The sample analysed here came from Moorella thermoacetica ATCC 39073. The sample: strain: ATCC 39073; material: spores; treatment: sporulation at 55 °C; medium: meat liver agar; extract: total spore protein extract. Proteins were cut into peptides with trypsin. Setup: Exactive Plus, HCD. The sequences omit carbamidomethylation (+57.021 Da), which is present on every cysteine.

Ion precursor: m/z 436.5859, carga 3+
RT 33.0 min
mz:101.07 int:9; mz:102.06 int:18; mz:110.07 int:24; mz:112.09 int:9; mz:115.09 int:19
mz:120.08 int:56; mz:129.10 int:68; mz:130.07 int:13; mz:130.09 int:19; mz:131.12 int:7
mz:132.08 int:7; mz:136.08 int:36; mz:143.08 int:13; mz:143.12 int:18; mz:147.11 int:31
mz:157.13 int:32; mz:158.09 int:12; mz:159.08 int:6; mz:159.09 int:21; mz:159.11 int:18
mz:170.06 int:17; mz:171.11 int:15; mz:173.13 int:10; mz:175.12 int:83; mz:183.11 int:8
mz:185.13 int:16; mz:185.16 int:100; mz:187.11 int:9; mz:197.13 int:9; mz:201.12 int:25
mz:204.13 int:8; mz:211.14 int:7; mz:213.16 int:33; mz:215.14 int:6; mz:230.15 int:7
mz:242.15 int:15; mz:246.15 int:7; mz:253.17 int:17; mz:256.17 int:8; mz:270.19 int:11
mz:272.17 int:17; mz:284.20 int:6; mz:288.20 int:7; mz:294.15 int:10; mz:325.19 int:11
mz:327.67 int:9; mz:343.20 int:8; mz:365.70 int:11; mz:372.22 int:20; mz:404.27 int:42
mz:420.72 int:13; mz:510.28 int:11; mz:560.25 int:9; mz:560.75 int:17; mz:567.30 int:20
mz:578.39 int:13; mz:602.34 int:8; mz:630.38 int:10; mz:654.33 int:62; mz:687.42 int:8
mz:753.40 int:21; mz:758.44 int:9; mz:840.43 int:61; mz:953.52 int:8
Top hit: IVAAISVSGPHTR
Confidence in the match: near certain
Modifications: none; Theoretical neutral mass: 1306.7357 Da; Mass error: +0.1 ppm; Share of listed intensity explained: 40%; Bond coverage: 9 of 12; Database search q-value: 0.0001; Residues whose order the peaks leave open: I1-V2, P10-T12
Ion assignments: 175.12 -> y1+; 510.28 -> y4+; 567.30 -> y5+; 654.33 -> y6+; 327.67 -> y6++; 753.40 -> y7+; 840.43 -> y8+; 420.72 -> y8++; 953.52 -> y9+; 213.16 -> b2+; 284.20 -> b3+; 158.09 -> y1-NH3+; 185.16 -> a2+; 242.15 -> internal-VAA; 256.17 -> internal-AAI; 343.20 -> internal-AAIS; 110.07 -> imm(H); 112.09 -> imm(R-NH3)